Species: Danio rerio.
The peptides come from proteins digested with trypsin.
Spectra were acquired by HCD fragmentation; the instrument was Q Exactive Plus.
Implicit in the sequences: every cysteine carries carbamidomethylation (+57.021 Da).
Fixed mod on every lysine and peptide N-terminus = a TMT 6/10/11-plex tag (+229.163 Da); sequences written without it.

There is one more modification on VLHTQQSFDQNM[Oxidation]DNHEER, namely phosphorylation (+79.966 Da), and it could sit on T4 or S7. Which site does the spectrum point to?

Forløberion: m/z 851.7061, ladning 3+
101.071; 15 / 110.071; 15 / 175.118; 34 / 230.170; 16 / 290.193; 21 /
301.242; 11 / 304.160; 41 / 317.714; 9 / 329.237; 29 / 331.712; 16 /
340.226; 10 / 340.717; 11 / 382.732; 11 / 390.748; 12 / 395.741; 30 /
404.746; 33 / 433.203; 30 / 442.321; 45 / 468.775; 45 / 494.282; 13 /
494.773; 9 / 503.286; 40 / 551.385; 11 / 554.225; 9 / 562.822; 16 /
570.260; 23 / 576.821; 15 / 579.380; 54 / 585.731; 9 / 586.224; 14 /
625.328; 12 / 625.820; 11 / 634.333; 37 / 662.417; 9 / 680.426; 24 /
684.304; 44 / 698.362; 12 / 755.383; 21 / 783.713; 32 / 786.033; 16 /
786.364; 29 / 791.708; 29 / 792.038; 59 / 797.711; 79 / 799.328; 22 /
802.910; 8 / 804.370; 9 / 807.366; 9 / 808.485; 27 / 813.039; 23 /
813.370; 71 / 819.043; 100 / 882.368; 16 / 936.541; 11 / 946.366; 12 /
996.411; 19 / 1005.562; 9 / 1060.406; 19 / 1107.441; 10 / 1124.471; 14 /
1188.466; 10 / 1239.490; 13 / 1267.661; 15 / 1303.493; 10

The site is S7, and the peptide is written VLHTQQS[Phospho]FDQNM[Oxidation]DNHEER. The ion evidence from b5++ at 404.746, b6++ at 468.775 and b5 at 808.485 matches a modified S7 and not a modification on T4.

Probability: 99%
Identified fragments:
precursor-H3PO4+++: 819.043
b3: 579.380
b2: 442.321
b6++: 468.775
y5: 684.304
y2: 304.160
b7-H3PO4++: 503.286
b9-H3PO4++: 634.333
y1: 175.118
b5++: 404.746
b5-H2O++: 395.741
y3: 433.203
b1: 329.237
b5: 808.485
b4: 680.426
y4: 570.260
y6: 799.328
b11-H3PO4++: 755.383
b3++: 290.193
y8-CH4SO: 996.411
y8: 1060.406
intact tag: 230.170
y7-CH4SO: 882.368
b4-H2O++: 331.712
b8-H3PO4++: 576.821
imm(H): 110.071
imm(Q): 101.071
b9-H3PO4: 1267.661
y9-NH3++: 586.224
y9-CH4SO: 1124.471
y10-CH4SO: 1239.490
b10-H3PO4++: 698.362
y7: 946.366
a3: 551.385
a1: 301.242
b4++: 340.717
b6: 936.541
y10: 1303.493
y9: 1188.466
b4-H2O: 662.417
b11++: 804.370
y9-H2O++: 585.731
b7-H3PO4: 1005.562